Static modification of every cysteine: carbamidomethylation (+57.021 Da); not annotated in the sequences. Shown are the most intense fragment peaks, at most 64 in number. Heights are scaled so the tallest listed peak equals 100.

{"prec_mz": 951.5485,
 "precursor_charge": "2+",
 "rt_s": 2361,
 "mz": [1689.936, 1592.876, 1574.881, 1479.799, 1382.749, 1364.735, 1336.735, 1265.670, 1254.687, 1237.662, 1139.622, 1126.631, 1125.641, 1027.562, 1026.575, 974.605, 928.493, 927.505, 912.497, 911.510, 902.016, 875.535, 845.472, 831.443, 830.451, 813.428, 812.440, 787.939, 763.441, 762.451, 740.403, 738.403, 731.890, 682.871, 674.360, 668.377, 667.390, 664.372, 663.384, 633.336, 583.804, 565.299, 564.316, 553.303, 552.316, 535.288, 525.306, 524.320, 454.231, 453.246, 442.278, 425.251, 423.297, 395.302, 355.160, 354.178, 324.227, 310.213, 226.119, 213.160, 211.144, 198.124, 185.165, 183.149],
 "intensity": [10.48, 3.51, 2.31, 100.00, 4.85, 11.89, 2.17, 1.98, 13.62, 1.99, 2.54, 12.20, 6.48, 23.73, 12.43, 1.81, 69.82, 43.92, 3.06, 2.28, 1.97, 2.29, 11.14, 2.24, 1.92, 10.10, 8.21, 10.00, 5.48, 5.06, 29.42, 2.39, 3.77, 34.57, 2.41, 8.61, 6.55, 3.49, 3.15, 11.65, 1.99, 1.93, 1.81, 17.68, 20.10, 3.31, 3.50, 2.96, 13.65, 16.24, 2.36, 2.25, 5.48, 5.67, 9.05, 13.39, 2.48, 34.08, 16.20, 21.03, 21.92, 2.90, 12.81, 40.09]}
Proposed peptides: {"VLPIPQQVVPYPQ[Deamidated]RAVP": "95%"}
Chemical formula: C90H144N22O23; Calculated mass: 1901.0775 Da; Precursor error: +2.6 ppm; Residues the ladder does not order: P12-Q13, R14-P17
What each peak is: 183.149 [int. LP-CO], 185.165 [a2], 198.124 [int. PQ-CO], 211.144 [int. LP], 213.160 [b2], 226.119 [int. PQ], 310.213 [b3], 324.227 [int. LPI], 354.178 [int. PQQ], 395.302 [a4], 423.297 [b4], 425.251 [y4-NH3], 442.278 [y4], 453.246 [int. PQQV], 552.316 [int. PQQVV], 564.316 [int. PIPQQ], 663.384 [int. PIPQQV], 668.377 [y6], 731.890 [y13-NH3²⁺], 740.403 [y13²⁺], 831.443 [y7], 845.472 [y15²⁺], 875.535 [b8], 902.016 [y16²⁺], 928.493 [y8], 974.605 [b9], 1027.562 [y9], 1126.631 [y10], 1237.662 [y11-NH3], 1254.687 [y11], 1382.749 [y12], 1479.799 [y13], 1592.876 [y14], 1689.936 [y15]

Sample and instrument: Source species: Homo sapiens. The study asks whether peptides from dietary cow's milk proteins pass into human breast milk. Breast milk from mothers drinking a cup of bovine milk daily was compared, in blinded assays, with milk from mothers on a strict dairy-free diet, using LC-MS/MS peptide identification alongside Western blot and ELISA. The data were collected using HCD fragmentation.